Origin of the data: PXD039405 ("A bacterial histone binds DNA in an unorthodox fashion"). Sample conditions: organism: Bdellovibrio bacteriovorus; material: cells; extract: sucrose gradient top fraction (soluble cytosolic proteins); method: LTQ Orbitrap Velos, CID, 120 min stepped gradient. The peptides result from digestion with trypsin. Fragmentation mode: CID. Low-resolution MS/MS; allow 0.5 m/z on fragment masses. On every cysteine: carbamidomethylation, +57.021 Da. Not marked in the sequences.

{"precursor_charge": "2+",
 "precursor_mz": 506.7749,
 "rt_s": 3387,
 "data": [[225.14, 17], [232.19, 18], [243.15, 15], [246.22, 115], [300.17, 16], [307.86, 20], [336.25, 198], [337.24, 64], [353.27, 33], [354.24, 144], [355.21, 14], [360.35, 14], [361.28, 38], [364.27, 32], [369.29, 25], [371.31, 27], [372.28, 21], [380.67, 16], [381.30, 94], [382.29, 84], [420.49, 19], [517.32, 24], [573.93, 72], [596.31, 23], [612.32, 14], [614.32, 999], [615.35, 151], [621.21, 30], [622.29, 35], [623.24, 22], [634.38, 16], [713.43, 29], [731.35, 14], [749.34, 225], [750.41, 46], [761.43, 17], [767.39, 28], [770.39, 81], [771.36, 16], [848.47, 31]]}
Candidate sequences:
- QNGVPGVDVK - 0.99
Calculated mass: 1011.5349 Da | Backbone bonds with an ion: 6 of 9 | Neutral mass: 1011.535 Da | Order taken from the database: Q1-N2, G6-V7, V9-K10
Marked peaks:
- 614.32: y6
- 749.34: b8-18
- 615.35: y6 M+1
- 246.22: y2
- 381.30: b4-18
- 770.39: y8
- 361.28: y3
- 848.47: b9-18
- 713.43: y7
- 767.39: b8
- 371.31: a4
- 517.32: y5
- 596.31: y6-18
- 634.38: b7-18
- 771.36: y8 M+1